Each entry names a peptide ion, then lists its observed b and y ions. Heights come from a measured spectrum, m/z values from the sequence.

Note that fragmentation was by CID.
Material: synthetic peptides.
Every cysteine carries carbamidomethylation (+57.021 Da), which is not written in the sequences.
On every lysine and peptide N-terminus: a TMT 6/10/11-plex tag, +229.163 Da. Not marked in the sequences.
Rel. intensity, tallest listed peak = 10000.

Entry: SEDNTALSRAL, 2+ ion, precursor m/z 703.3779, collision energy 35
317.202 | 600 <b1>; 359.240 | 200 <y3>; 446.245 | 1899 <b2>
559.356 | 600 <y5>; 561.272 | 10000 <b3>; 602.312 | 7700 <b9++>
630.393 | 800 <y6>; 637.831 | 1801 <b10++>; 675.315 | 1600 <b4>
731.441 | 700 <y7>; 776.362 | 1200 <b5>; 845.484 | 10000 <y8>
847.399 | 4099 <b6>; 960.484 | 4199 <b7>; 1047.516 | 800 <b8>
1089.553 | 800 <y10>

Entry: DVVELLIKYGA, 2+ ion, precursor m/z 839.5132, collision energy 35
345.197 | 1700 <b1>; 444.266 | 1400 <b2>; 447.287 | 100 <y6++>
543.334 | 2100 <b3>; 568.350 | 100 <y8++>; 667.398 | 3301 <y4>
672.377 | 3000 <b4>; 684.947 | 10000 <b8++>; 766.479 | 6699 <b9++>
780.482 | 3201 <y5>; 785.461 | 4299 <b5>; 794.989 | 5400 <b10++>
893.566 | 1899 <y6>; 898.545 | 3401 <b6>; 1006.650 | 2100 <y7>
1011.629 | 1899 <b7>; 1135.692 | 1801 <y8>; 1234.761 | 1500 <y9>
1333.829 | 600 <y10>

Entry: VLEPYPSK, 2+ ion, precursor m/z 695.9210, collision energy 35
329.239 | 2300 <b1>; 376.276 | 700 <y1>; 442.323 | 2300 <b2>
463.308 | 200 <y2>; 560.361 | 4399 <y3>; 571.365 | 8501 <b3>
668.418 | 400 <b4>; 723.424 | 600 <y4>; 820.477 | 10000 <y5>
831.481 | 1500 <b5>; 949.519 | 1000 <y6>; 1015.566 | 300 <b7>
1062.603 | 2300 <y7>

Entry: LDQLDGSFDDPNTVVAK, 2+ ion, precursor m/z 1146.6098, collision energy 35
343.254 | 100 <b1>; 376.276 | 600 <y1>; 447.313 | 1100 <y2>
458.281 | 1801 <b2>; 546.381 | 1100 <y3>; 586.340 | 600 <b3>
645.450 | 400 <y4>; 699.424 | 600 <b4>; 746.497 | 300 <y5>
814.451 | 5801 <b5>; 860.540 | 200 <y6>; 871.472 | 300 <b6>
957.593 | 10000 <y7>; 958.504 | 3101 <b7>; 1072.620 | 2700 <y8>
1105.573 | 500 <b8>; 1187.647 | 400 <y9>; 1220.600 | 3201 <b9>
1334.715 | 800 <y10>; 1335.627 | 8398 <b10>; 1421.747 | 200 <y11>
1478.769 | 3701 <y12>; 1546.722 | 200 <b12>; 1593.796 | 500 <y13>
1647.770 | 100 <b13>; 1706.880 | 200 <y14>; 1746.838 | 400 <b14>
1834.938 | 500 <y15>; 1845.907 | 600 <b15>; 1916.944 | 500 <b16>
1949.965 | 200 <y16>

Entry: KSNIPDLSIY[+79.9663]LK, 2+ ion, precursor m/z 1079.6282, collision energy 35
376.276 | 2200 <y1>; 489.360 | 800 <y2>; 557.337 | 200 <b6++>
587.428 | 2200 <b1>; 657.395 | 200 <b8++>; 674.460 | 600 <b2>
713.937 | 200 <b9++>; 732.389 | 1700 <y3>; 742.902 | 100 <y10++>
786.418 | 500 <y11++>; 788.503 | 3301 <b3>; 835.452 | 1100 <b10++>
845.474 | 1300 <y4>; 891.994 | 800 <b11++>; 901.587 | 7998 <b4>
932.506 | 3501 <y5>; 998.640 | 500 <b5>; 1045.590 | 7900 <y6>
1113.667 | 10000 <b6>; 1160.617 | 1000 <y7>; 1226.751 | 1899 <b7>
1257.669 | 7598 <y8>; 1313.783 | 800 <b8>; 1370.753 | 300 <y9>
1426.867 | 1000 <b9>; 1484.796 | 600 <y10>; 1571.828 | 1600 <y11>
1669.897 | 700 <b10>; 1782.981 | 1100 <b11>

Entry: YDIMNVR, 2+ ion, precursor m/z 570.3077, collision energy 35
175.119 | 800 <y1>; 274.187 | 300 <y2>; 388.230 | 300 <y3>
393.234 | 800 <b1>; 508.260 | 10000 <b2>; 519.271 | 700 <y4>
621.345 | 2800 <b3>; 632.355 | 9600 <y5>; 747.382 | 1700 <y6>
752.385 | 2500 <b4>; 866.428 | 3999 <b5>; 965.496 | 1899 <b6>

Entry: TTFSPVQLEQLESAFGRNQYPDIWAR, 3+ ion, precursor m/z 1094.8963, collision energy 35
331.218 | 200 <b1>; 432.235 | 600 <y3>; 545.319 | 4800 <y4>
579.334 | 700 <b3>; 660.346 | 200 <y5>; 666.366 | 1100 <b4>
688.347 | 100 <y11++>; 757.399 | 800 <y6>; 840.916 | 1801 <y14++>
862.487 | 700 <b6>; 920.462 | 300 <y7>; 990.546 | 600 <b7>
1026.008 | 1000 <y17++>; 1048.521 | 200 <y8>; 1061.062 | 400 <b17++>
1103.630 | 500 <b8>; 1118.084 | 400 <b18++>; 1147.072 | 200 <y19++>
1162.564 | 500 <y9>; 1182.113 | 800 <b19++>; 1211.101 | 300 <y20++>
1232.672 | 700 <b9>; 1260.635 | 200 <y21++>; 1263.645 | 1500 <b20++>
1309.161 | 2000 <y22++>; 1352.677 | 1700 <y23++>; 1360.731 | 1400 <b10>
1369.685 | 10000 <b22++>; 1426.212 | 1899 <y24++>; 1473.815 | 300 <b11>
1476.736 | 2000 <y25++>; 1519.266 | 600 <b24++>; 1554.785 | 500 <b25++>
1602.858 | 800 <b12>; 1760.927 | 100 <b14>; 1907.995 | 200 <b15>